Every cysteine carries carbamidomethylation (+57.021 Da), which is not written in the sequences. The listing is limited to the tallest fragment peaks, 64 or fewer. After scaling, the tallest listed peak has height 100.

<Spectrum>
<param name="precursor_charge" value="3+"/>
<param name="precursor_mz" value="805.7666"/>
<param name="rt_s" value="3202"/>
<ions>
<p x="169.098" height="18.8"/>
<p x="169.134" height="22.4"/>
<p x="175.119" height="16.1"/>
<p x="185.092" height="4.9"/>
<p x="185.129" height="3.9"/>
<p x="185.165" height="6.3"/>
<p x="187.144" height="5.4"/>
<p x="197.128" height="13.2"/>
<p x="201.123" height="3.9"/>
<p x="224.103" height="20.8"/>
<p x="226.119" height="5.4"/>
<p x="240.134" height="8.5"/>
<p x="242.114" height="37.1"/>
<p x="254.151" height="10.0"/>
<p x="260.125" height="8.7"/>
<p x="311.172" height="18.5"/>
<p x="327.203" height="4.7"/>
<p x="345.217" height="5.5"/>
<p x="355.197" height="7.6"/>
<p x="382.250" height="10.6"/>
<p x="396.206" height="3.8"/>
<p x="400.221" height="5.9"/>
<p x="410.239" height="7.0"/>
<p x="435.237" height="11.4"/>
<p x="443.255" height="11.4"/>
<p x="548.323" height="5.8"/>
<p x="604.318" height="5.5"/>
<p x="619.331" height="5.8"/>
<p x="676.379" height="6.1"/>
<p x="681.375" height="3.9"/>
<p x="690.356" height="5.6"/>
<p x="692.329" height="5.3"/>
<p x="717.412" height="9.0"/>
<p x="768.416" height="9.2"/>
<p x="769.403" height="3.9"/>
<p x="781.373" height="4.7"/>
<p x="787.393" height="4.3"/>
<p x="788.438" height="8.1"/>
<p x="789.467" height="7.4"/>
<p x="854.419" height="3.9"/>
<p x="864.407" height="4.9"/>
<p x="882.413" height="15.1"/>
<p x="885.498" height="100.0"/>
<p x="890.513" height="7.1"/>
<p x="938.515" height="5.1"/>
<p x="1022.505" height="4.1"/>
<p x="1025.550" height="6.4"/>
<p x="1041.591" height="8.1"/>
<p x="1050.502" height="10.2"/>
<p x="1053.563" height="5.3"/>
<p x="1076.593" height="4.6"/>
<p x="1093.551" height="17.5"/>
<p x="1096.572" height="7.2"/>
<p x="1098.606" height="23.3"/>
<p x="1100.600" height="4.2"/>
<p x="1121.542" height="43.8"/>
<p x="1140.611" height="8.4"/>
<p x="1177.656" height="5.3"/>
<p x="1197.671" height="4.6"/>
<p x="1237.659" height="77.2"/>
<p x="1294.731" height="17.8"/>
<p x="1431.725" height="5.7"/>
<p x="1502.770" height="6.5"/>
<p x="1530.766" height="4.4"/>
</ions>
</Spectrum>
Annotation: 885.498 -> y8; 1121.542 -> b10; 1098.606 -> y11; 169.134 -> PV-28 internal; 169.098 -> PA internal; 311.172 -> b5^2; 1294.731 -> y13; 1093.551 -> a10; 175.119 -> y1; 882.413 -> b7; 197.128 -> PV internal; 443.255 -> y8^2; 1050.502 -> b9; 254.151 -> PVG internal; 717.412 -> y6; 240.134 -> PAA internal; 788.438 -> y7; 1041.591 -> y10; 410.239 -> PVGGV internal; 1502.770 -> a15; 1431.725 -> b14; 604.318 -> y5; 864.407 -> b7-18; 781.373 -> b6; 1197.671 -> y12; 1530.766 -> b15; 1022.505 -> a9; 201.123 -> SI internal; 854.419 -> a7; 185.129 -> AL internal
Plausible peptides:
- RTYSICTPAAPVGGVPALCVGIR, probability 90%
Elemental formula: C105H175N31O30S2
Theoretical neutral mass: 2414.2563 Da
Precursor error: +9.0 ppm
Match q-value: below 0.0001
Source protein: Phenylacetic acid degradation NADH oxidoreductase (paaE, Q700Z0)
Location: 53-75
Neutral mass: 2414.278 Da
Order not shown by the fragments: R1-I5, P8-A9, C19-I22

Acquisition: The specimen is from Streptomyces peucetius subsp. caesius. Proteins were subjected to digestion with trypsin. Fragmentation: HCD; instrument: Q Exactive HF.